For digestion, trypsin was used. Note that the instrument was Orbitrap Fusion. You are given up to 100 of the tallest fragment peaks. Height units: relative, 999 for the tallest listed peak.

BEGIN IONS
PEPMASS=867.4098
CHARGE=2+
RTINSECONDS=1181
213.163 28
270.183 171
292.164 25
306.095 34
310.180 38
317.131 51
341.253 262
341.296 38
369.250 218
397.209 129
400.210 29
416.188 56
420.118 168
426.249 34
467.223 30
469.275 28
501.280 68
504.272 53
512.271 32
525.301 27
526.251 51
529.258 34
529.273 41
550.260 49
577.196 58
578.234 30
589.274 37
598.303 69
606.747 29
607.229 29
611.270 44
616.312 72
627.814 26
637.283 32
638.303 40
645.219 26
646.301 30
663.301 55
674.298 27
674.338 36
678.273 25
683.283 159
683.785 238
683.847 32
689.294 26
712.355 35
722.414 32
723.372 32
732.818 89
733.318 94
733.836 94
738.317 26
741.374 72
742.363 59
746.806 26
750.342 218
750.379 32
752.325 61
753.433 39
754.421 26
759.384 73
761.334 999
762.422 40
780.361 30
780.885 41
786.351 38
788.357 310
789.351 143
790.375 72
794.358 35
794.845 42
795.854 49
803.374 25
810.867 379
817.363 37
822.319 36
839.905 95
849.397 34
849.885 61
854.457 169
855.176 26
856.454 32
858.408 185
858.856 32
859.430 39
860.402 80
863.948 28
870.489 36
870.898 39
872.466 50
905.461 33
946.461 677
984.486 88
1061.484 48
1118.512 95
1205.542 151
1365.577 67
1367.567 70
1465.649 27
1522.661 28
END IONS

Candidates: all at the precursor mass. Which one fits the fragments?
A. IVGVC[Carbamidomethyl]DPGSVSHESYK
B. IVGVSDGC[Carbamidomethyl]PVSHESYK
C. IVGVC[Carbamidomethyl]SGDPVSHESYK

Candidate C: IVGVC[Carbamidomethyl]SGDPVSHESYK.

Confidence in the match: almost certain
Fragment annotation: 310.18 is y2 +YK, 397.21 is y3 +S, 526.25 is y4 +E, 663.30 is y5 +H, 750.34 is y6 +S, 849.40 is y7 +V, 946.46 is y8 +P, 1061.48 is y9 +D, 1118.51 is y10 +G, 1205.54 is y11 +S, 1365.58 is y12 +C[Carbamidomethyl], 683.28 is y12^2+, 732.82 is y13^2+ +V, 761.33 is y14^2+ +G, 810.87 is y15^2+ +V, 213.16 is b2 +IV, 270.18 is b3 +G, 369.25 is b4 +V, 529.27 is b5 +C[Carbamidomethyl], 616.31 is b6 +S, 788.36 is b8 +GD, 984.49 is b10 +PV, 794.36 is b15^2+, 292.16 is y2-H2O, 733.32 is y6-NH3, 674.30 is y12-H2O^2+, 752.33 is y14-H2O^2+, 598.30 is b6-H2O, 341.25 is a4, 858.41 is p-H2O^2+, 420.12 is int(C[Carbamidomethyl]SGD), 550.26 is int(PVSHE), 683.79 is y12^2+ iso1